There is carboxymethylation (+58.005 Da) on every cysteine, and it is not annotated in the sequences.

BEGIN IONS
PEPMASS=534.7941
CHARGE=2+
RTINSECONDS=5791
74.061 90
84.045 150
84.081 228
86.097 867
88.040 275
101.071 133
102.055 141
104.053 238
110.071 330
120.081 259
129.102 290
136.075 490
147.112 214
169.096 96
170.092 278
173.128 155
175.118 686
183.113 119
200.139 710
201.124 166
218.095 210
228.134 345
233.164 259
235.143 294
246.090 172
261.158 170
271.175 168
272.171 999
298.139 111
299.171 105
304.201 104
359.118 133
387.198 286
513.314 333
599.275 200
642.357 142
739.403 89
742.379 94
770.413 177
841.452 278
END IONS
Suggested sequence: NLAQEPLQR
Probability: 99%
Mods: none | Molecular formula: C45H77N15O15 | Precursor error: +1.2 ppm | Share of listed intensity explained: 40% | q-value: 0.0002
Ions assigned:
m/z 84.045: immonium E-H2O
m/z 86.097: immonium L/I
m/z 101.071: immonium Q
m/z 102.055: immonium E
m/z 175.118: y1
m/z 200.139: a2
m/z 228.134: b2
m/z 271.175: a3
m/z 299.171: b3
m/z 513.314: y4
m/z 642.357: y5
m/z 770.413: y6
m/z 841.452: y7

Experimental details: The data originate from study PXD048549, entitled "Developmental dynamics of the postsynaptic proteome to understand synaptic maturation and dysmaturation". Organisms in this study: Callithrix jacchus and Mus musculus. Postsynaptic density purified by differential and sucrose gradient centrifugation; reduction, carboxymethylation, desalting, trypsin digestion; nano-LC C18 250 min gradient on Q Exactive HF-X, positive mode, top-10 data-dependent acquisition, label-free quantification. The sample: health: normal; time: adult; extract: postsynaptic density fraction. Digested with trypsin. MS instrument: Q Exactive HF-X | fragmentation: HCD.